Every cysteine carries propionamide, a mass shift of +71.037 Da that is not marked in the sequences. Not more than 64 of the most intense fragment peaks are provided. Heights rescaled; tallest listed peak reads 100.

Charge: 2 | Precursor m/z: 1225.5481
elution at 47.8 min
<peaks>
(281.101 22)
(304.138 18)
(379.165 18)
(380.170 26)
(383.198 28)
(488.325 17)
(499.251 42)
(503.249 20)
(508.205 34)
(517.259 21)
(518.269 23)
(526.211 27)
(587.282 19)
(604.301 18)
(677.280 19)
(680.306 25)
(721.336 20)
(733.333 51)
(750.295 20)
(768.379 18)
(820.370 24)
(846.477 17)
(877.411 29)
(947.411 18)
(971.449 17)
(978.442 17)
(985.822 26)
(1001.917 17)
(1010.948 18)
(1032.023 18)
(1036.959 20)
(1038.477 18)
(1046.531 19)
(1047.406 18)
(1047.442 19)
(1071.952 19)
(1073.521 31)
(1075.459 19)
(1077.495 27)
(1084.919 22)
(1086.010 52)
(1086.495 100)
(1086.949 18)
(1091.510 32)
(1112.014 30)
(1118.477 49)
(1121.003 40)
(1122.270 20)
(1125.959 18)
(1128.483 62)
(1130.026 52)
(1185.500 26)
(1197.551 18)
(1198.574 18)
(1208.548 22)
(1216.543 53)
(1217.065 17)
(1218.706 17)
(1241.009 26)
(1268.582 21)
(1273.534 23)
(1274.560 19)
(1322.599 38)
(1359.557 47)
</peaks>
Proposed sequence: TLSQSSESGTLSSGPPGHTMEVSC, almost certain
Mods: only the fixed ones
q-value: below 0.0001
Protein's organism: Homo sapiens
Measured neutral mass: 2449.082 Da
What each peak is:
1128.48 y10
1216.54 parent-18^2
1086.01 b22^2
733.33 b7
1118.48 y22^2
1359.56 y13
499.25 b5-18
1121.00 b23-17^2
1322.60 b14
508.21 y4
1091.51 b11
1073.52 b11-18
1077.50 b22-17^2
1185.50 y11
820.37 b8
517.26 b5
379.17 y3
604.30 b6
1010.95 y20^2
978.44 b10
1001.92 y20-18^2

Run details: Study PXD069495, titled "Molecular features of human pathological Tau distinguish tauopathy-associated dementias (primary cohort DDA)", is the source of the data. The material is from Homo sapiens. Conditions of this sample: material: cerebral cortex; clinical group: chronic traumatic encephalopathy; extract: sarkosyl-insoluble fraction. Digestion was done with trypsin. The mass spectrometer was timsTOF Pro.